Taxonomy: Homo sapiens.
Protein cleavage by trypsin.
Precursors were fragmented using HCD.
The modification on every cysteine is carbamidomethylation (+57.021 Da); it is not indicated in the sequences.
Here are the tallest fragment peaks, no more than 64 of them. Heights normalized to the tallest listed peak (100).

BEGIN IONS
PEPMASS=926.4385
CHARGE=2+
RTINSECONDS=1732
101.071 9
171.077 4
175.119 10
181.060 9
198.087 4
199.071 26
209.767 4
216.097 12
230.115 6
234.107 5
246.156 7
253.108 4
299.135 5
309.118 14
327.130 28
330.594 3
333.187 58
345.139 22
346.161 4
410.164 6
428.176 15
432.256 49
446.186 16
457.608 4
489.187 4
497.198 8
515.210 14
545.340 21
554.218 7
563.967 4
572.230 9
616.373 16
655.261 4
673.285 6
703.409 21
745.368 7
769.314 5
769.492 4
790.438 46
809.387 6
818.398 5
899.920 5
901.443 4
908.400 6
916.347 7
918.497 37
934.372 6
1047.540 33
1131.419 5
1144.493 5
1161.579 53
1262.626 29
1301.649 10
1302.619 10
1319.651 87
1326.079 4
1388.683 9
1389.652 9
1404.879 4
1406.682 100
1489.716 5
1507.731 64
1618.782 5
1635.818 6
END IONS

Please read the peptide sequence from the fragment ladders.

In neutral form, the 2+ precursor at m/z 926.4385 has a mass of 1850.862 Da.

For the y series, read from the C-terminus and start from water plus a proton (19.018):
y1 175.119: +156.101 = R
y2 246.156: +71.037 = A
y3 333.187: +87.031 = S
y4 432.256: +99.069 = V
y5 545.340: +113.084 = L/I
y6 616.373: +71.033 = A
y7 703.409: +87.036 = S
y8 790.438: +87.029 = S
y9 918.497: +128.059 = Q
y10 1047.540: +129.043 = E
y11 1161.579: +114.039 = N
y12 1262.626: +101.047 = T
y13 1319.651: +57.025 = G
y14 1406.682: +87.031 = S
y15 1507.731: +101.049 = T
MH+ exceeds the last y ion by 344.14, corresponding to residues left unassigned

b ions: N-terminus first, starting mass one proton (1.007):
b? 345.139: +344.132 = residues left unassigned
b? 446.186: +101.047 = T
b? 934.372: +488.186 = residues left unassigned

These steps get as far as [344.132]TSGTNEQSSALVSAR, leaving the gaps open. Each L may be isoleucine.

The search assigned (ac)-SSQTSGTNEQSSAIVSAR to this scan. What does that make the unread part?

344.132 Da is (ac)-SSQ, whose residues add up to 344.133.
Whole peptide: calculated 1850.861 Da, measured 1850.862.

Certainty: very strong, 99%
Peak identities: [(1406.682, "y14+"), (1319.651, "y13+"), (1507.731, "y15+"), (333.187, "y3+"), (1161.579, "y11+"), (432.256, "y4+"), (790.438, "y8+"), (918.497, "y9+"), (1047.540, "y10+"), (1262.626, "y12+"), (327.130, "b3-H2O+"), (199.071, "b2-H2O+"), (345.139, "b3+"), (545.340, "y5+"), (703.409, "y7+"), (446.186, "b4+"), (616.373, "y6+"), (428.176, "b4-H2O+"), (515.210, "b5-H2O+"), (216.097, "int SQ"), (1302.619, "y13-NH3+"), (1301.649, "y13-H2O+"), (175.119, "y1+"), (1388.683, "y14-H2O+"), (101.071, "imm(Q)"), (1389.652, "y14-NH3+"), (572.230, "b6-H2O+"), (246.156, "y2+"), (745.368, "y15-H2O++"), (230.115, "int QT"), (934.372, "b9+"), (809.387, "y16-H2O++"), (1489.716, "y15-H2O+"), (818.398, "y16++"), (198.087, "int SQ-H2O")]